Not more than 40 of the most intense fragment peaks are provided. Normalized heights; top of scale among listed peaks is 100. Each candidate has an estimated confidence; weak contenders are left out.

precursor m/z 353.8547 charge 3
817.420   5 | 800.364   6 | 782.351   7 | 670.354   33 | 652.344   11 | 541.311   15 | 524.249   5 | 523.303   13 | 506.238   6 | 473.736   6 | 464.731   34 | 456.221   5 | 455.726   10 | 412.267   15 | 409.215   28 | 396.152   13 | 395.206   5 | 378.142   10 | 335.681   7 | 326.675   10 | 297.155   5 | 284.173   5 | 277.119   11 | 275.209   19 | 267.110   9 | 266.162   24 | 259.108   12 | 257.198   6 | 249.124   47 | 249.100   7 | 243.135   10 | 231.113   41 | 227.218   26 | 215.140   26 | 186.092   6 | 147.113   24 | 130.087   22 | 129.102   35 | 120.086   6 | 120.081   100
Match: LEFEEHKK, probability 99%
Chemical formula: C48H74N12O15
Species: Danio rerio
Measured neutral mass: 1058.542 Da
Stretches of unproven order: none
Fragment ions: 147.113 y1, 275.209 y2, 412.267 y3, 541.311 y4, 670.354 y5, 335.681 y5^2, 817.420 y6, 409.215 y6^2, 473.736 y7^2, 243.135 b2, 129.102 y1-H2O, 130.087 y1-NH3, 257.198 y2-H2O, 523.303 y4-H2O, 652.344 y5-H2O, 326.675 y5-H2O^2, 464.731 y7-H2O^2, 215.140 a2, 249.100 int EH-H2O, 249.124 int EF-CO, 259.108 int EF-H2O, 266.162 int HK, 267.110 int EH, 277.119 int EF, 378.142 int EEH-H2O, 395.206 int EHK, 396.152 int EEH, 524.249 int EEHK, 120.081 immonium F

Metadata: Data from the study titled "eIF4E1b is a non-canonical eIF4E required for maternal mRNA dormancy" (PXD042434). Species of origin: Danio rerio. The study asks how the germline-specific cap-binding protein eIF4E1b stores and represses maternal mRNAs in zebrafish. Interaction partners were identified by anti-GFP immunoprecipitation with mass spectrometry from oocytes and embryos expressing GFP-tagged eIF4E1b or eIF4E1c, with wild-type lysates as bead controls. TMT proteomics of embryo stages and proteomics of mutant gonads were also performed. Proteolytic enzyme: trypsin. Fragmentation type: HCD.